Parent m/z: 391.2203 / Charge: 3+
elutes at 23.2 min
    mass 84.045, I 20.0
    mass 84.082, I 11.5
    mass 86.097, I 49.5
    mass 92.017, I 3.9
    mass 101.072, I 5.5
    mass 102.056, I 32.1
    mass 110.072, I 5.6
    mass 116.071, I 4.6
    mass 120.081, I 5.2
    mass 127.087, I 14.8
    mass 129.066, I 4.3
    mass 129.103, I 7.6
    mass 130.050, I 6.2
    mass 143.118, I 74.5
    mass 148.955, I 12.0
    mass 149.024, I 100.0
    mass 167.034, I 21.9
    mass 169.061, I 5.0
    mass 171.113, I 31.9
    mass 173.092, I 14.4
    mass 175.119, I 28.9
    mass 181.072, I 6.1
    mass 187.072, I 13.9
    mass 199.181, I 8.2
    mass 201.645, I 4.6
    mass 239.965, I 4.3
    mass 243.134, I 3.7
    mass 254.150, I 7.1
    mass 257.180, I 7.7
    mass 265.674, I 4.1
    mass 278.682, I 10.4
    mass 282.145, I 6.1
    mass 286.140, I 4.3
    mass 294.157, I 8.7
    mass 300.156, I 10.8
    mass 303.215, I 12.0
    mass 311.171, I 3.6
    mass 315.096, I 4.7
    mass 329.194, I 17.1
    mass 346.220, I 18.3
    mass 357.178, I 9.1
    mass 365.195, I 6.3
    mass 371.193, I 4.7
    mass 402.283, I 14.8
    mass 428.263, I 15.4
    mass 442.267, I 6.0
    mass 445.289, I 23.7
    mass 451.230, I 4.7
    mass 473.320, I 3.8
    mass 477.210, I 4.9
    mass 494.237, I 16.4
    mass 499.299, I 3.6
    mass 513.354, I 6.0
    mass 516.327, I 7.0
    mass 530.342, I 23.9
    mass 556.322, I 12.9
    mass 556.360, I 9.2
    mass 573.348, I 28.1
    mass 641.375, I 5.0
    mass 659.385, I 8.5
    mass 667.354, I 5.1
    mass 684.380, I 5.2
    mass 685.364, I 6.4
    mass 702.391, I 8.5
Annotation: nothing assigned
Putative peptide: not identified
Measured neutral mass: 1170.639 Da

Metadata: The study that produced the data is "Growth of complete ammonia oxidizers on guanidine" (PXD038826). Derived from Candidatus Nitrospira inopinata. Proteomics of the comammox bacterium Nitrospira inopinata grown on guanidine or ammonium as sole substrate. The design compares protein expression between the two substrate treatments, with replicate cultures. Enzyme: trypsin. Instrument: Q Exactive HF (fragmentation by HCD).